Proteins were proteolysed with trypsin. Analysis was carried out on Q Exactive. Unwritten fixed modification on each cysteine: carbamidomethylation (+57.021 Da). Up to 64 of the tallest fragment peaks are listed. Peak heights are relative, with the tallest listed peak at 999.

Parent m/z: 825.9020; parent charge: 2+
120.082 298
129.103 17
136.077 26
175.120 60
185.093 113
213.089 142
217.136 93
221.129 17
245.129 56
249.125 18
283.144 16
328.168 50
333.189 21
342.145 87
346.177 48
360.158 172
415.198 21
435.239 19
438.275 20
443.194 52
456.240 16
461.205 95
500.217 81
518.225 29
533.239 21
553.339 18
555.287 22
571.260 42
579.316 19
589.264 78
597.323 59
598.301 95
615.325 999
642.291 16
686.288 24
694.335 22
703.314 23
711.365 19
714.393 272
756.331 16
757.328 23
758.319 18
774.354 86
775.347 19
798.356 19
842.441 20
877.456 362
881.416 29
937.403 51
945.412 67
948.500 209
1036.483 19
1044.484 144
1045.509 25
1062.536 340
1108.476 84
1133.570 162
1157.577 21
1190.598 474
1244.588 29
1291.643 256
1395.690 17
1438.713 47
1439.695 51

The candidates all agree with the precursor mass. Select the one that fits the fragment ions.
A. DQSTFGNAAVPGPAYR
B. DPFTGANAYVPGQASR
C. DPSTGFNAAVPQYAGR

(B)
Matched b and y ions: 1 for A, 20 for B and 3 for C.

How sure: 99%
What each peak is:
mz,ion
175.120,y1
333.189,y3
615.325,y6
714.393,y7
877.456,y8
948.500,y9
1062.536,y10
1133.570,y11
1190.598,y12
1291.643,y13
1438.713,y14
213.089,b2
360.158,b3
461.205,b4
518.225,b5
589.264,b6
703.314,b7
774.354,b8
937.403,b9
1036.483,b10
245.129,y2-17
598.301,y6-17
1045.509,y10-17
342.145,b3-18
443.194,b4-18
500.217,b5-18
571.260,b6-18
686.288,b7-17
756.331,b8-18
757.328,b8-17
185.093,a2
221.129,internal-FT-28
249.125,internal-FT
283.144,internal-PGQ
328.168,internal-PFT-18
346.177,internal-PFT
120.082,immonium F
136.077,immonium Y